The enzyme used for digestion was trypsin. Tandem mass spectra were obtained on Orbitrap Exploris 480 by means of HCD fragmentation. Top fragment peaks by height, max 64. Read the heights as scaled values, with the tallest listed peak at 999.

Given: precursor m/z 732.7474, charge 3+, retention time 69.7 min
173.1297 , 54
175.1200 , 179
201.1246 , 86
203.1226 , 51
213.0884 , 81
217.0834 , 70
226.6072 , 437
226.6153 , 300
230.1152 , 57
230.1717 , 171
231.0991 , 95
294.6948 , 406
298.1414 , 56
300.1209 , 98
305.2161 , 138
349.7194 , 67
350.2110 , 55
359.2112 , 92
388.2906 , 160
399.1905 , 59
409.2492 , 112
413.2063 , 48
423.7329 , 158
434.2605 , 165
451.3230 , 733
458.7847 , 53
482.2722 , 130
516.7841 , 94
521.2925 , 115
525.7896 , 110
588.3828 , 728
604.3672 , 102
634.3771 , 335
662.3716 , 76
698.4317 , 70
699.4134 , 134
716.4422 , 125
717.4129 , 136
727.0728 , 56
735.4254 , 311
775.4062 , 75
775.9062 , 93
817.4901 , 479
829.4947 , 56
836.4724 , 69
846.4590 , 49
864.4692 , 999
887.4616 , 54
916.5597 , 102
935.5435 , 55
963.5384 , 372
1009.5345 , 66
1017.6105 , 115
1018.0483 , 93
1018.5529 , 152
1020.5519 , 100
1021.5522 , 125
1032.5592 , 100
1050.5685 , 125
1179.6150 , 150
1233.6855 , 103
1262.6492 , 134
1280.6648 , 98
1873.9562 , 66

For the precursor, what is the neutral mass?
Result 2195.220 Da; calc: (m/z − 1.00728) × 3.

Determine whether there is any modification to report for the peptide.
Yes. Modification list: a TMTpro tag on the N-terminus and a TMTpro tag on K14.

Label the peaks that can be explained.
173.13 int(SL-CO) | 201.12 int(SL) | 213.09 int(TE-H2O) | 217.08 int(SE) | 230.12 int(TQ) | 231.10 int(TE) | 294.69 y2++ | 305.22 intact tag | 350.21 y3-NH3++ | 409.25 y4++ | 434.26 b1 | 451.32 y1 | 458.78 y5++ | 521.29 b2 | 588.38 y2 | 634.38 b3 | 698.43 y3-H2O | 699.41 y3-NH3 | 716.44 y3 | 717.41 b4-H2O | 727.07 prec-NH3+++ | 735.43 b4 | 817.49 y4 | 836.47 a5 | 846.46 b5-H2O | 864.47 b5 | 916.56 y5 | 935.54 a6 | 963.54 b6 | 1017.61 y6 | 1032.56 b7-H2O | 1050.57 b7 | 1179.62 b8 | 1233.69 y8 | 1262.65 b9-H2O | 1280.66 b9

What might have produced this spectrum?
(+304.21)-ESLTEVSETVTQHK(+304.21)
Reliability: very high, 99%
Competing matches: -

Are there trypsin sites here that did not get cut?
It has none.

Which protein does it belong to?
Reticulon-4 (Rtn4, Q99P72), residues 747 to 760.

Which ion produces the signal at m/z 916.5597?
It is y5 at m/z 916.5597: the last 5 residues (VTQHK), charge 1+.

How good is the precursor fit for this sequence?
The theoretical m/z is 732.7383, which gives an error of +12.4 ppm.